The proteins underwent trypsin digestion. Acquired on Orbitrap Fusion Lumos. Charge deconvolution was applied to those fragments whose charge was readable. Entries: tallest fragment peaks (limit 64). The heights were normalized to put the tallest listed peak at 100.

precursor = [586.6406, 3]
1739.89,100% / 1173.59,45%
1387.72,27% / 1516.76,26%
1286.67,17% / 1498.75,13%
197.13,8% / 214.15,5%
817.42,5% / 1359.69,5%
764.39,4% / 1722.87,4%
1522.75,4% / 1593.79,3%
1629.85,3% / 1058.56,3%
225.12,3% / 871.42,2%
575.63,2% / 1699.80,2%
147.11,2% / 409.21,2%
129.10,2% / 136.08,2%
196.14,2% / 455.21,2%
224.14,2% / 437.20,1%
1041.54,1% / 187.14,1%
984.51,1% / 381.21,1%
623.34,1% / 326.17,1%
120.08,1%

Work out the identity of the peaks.
147.11 y1 +K | 381.21 y3 +YA | 623.34 y5 +LE | 817.42 y6 +H[+57.0215] | 409.21 y6++ | 1058.56 y8 +QL | 1173.59 y9 +D | 1286.67 y10 +I | 1387.72 y11 +T | 1516.76 y12 +E | 1629.85 y13 +L | 129.10 y1-H2O | 1041.54 y8-NH3 | 1498.75 y12-H2O | 224.14 b2-H2O | 225.12 b2-NH3 | 455.21 b4-NH3 | 1359.69 b11-H2O | 1522.75 b12-H2O | 1593.79 b13-H2O | 214.15 a2 | 136.08 immonium Y

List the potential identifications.
1. QLETIDQLH[+57.0215]LEYAK (probable, 90%)

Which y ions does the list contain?
y1, y3, y5, y6, y8, y9, y10, y11, y12 and y13.

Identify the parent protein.
Alpha-actinin-4 (Actn4, P57780), residues 523 to 536.

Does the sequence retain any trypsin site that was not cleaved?
No missed cleavages.